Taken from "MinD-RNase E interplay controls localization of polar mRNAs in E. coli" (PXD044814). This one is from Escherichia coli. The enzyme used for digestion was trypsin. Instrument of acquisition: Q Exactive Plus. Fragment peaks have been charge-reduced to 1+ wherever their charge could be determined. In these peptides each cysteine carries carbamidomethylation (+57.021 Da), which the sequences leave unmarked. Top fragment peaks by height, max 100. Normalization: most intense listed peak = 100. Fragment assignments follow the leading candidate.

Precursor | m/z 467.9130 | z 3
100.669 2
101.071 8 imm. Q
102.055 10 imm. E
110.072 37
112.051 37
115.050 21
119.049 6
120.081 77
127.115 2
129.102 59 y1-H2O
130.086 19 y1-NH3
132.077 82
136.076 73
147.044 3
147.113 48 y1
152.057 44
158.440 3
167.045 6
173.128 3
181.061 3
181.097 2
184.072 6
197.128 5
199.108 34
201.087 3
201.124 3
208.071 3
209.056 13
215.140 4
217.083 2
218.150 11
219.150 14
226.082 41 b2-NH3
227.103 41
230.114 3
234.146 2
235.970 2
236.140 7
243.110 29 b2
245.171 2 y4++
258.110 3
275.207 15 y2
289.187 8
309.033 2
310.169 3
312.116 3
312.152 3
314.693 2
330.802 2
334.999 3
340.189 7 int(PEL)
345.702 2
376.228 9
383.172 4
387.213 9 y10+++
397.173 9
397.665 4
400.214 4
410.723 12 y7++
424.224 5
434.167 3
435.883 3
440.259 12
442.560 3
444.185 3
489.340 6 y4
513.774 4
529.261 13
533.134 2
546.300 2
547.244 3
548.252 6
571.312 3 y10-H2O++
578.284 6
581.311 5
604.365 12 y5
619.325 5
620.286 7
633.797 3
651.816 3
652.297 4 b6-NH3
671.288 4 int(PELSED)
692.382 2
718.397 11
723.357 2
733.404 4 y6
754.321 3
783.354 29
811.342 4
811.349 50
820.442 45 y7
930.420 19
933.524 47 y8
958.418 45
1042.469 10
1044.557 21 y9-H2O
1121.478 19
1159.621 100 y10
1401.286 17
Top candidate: NQPELSEDTIKK - 99%
Modified residues: none | Elemental formula: C59H100N16O23 | Theoretical neutral mass: 1400.7147 Da | Precursor mass error: +1.7 ppm | Bonds covered: 8 of 11 | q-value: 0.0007 | Protein match: Phosphoenolpyruvate carboxylase (ppc, Q8X743) | Observed mass: 1400.717 Da | Order not shown by the fragments: N1-Q2, P3-E4, T9-I10